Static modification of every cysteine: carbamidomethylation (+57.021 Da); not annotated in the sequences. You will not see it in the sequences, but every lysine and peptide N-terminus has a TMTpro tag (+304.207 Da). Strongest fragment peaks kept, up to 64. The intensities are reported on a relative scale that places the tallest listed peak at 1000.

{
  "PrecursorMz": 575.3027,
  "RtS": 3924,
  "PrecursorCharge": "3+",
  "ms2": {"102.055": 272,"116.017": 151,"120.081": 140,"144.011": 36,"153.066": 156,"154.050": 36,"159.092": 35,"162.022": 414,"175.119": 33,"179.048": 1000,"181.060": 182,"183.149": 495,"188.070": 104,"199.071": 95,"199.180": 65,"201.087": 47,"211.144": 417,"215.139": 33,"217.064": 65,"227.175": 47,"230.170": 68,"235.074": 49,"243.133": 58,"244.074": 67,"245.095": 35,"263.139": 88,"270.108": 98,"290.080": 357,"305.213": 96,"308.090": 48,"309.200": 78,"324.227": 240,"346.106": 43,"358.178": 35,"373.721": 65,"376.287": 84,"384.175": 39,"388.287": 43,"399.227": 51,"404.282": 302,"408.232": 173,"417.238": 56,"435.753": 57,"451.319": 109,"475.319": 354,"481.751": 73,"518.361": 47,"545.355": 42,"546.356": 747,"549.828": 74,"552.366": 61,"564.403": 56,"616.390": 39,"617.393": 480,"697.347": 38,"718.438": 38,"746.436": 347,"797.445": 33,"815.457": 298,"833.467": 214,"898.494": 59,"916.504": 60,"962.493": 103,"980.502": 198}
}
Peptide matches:
  VAAAESM[Oxidation]PLLLEC, almost certain
Chemical formula: C68[13C]7H127N15[15N]2O24S2
Calculated monoisotopic mass: 1722.8857 Da
Precursor error: +0.3 ppm
Explained intensity: 70%
Backbone bonds with an ion: 9 of 12
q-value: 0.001
Organism: Homo sapiens
Peptide ends: one end was not made by the enzyme
Order not fixed by the main ion series: P8-L11
Explained peaks:
m/z 102.055: Imm-E
m/z 179.048: y1
m/z 183.149: internal PL-CO
m/z 199.180: internal LL-CO
m/z 201.087: internal AE
m/z 211.144: internal PL
m/z 215.139: internal LE-CO
m/z 217.064: internal SM[Oxidation]-H2O
m/z 227.175: internal LL
m/z 235.074: internal SM[Oxidation]
m/z 243.133: internal LE
m/z 245.095: internal M[Oxidation]P
m/z 290.080: y2-H2O
m/z 305.213: cleaved tag
m/z 308.090: y2
m/z 324.227: internal PLL
m/z 358.178: internal M[Oxidation]PL
m/z 376.287: a1
m/z 404.282: b1
m/z 475.319: b2
m/z 518.361: a3
m/z 546.356: b3
m/z 617.393: b4
m/z 718.438: a5
m/z 746.436: b5
m/z 815.457: b6-H2O
m/z 833.467: b6
m/z 916.504: b7-CH4SO
m/z 962.493: b7-H2O
m/z 980.502: b7

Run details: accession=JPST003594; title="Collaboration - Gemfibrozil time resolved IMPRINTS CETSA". The sample was obtained from Homo sapiens. Sample conditions: strain: PC3; fraction: 8. Digestion protease: trypsin. Which instrument and fragmentation? Q Exactive and HCD.